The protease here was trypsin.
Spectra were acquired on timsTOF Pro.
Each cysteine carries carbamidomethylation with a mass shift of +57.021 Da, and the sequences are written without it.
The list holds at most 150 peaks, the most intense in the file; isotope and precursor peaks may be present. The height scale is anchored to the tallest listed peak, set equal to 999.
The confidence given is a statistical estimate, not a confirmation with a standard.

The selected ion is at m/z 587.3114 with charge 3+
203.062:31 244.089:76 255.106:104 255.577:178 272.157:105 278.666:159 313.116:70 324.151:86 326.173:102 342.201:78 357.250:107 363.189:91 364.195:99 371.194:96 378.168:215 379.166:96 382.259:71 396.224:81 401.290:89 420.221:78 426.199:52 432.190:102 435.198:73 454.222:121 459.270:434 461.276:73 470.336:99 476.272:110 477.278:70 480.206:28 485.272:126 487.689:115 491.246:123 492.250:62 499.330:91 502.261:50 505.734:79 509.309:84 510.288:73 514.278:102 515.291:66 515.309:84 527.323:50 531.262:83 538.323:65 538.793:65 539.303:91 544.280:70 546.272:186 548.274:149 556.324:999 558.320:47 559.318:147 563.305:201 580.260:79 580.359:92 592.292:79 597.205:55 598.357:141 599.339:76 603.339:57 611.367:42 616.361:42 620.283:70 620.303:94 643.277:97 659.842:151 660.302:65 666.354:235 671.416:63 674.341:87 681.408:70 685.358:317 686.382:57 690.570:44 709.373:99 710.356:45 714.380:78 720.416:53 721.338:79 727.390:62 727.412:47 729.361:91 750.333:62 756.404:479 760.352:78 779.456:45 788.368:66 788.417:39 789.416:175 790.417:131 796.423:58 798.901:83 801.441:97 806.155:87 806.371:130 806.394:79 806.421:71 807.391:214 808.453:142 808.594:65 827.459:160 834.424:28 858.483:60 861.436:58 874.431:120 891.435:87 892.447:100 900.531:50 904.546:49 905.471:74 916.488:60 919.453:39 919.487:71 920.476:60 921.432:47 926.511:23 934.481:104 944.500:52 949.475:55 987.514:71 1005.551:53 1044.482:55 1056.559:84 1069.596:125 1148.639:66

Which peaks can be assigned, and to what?
m/z 459.270: y4
m/z 556.324: y5
m/z 278.666: y5++
m/z 685.358: y6
m/z 756.404: y7
m/z 926.511: y9
m/z 378.168: b3
m/z 491.246: b4
m/z 620.283: b5
m/z 721.338: b6
m/z 834.424: b7
m/z 891.435: b8
m/z 539.303: y5-NH3
m/z 371.194: int(GLAE)
m/z 492.250: b4 isotope

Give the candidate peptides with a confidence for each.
{"TEFLETLGLAEPGLNR": "99%"}

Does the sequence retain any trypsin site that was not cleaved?
No, none.